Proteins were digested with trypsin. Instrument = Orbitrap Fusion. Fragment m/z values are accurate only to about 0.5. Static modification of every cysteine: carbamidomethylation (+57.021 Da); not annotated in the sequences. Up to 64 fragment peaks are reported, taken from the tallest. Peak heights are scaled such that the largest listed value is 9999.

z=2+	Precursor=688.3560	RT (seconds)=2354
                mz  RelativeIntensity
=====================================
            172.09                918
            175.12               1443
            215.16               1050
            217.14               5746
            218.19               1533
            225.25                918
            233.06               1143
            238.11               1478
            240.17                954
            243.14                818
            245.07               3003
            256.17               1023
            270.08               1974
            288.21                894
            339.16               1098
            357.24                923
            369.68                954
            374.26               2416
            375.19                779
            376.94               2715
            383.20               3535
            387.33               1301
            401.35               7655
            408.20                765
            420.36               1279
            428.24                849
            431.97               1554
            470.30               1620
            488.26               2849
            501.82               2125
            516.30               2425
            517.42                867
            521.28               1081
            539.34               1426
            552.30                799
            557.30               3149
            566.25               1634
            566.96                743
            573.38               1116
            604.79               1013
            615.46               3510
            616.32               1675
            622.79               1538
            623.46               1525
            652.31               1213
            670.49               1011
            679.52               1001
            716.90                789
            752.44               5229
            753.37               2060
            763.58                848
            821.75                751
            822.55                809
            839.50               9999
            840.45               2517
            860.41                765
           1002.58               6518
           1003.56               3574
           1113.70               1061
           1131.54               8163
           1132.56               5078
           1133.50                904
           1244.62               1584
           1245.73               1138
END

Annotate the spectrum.
ion	m/z
y1	175.12
y2	288.21
y3	387.33
y4	516.30
y5	615.46
y6	752.44
y6^2	376.94
y7	839.50
y7^2	420.36
y8	1002.58
y8^2	501.82
y9	1131.54
y9^2	566.25
y10	1244.62
y10^2	622.79
b2	245.07
b3	374.26
b7	860.41
y9-H2O^2	557.30
a2	217.14
prec-H2O^2	679.52
b3 M+1	375.19
y4 M+1	517.42
y5 M+1	616.32
y6 M+1	753.37
y7 M+1	840.45
y8 M+1	1003.56
y9 M+1	1132.56
y10 M+1	1245.73

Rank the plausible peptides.
MLEYSHVEVLR
Est. probability: 0.99

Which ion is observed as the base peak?
The peak at m/z 839.50 belongs to y7, i.e. the last 7 residues (SHVEVLR), charge 1+.

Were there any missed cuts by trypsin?
Zero missed sites.

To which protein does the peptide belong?
Arginine--tRNA ligase, chloroplastic/mitochondrial (EMB1027, O23247), residues 213 to 223 (other genes whose proteins hold it: 3).

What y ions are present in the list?
y1, y2, y3, y4, y5, y6, y7, y8, y9 and y10.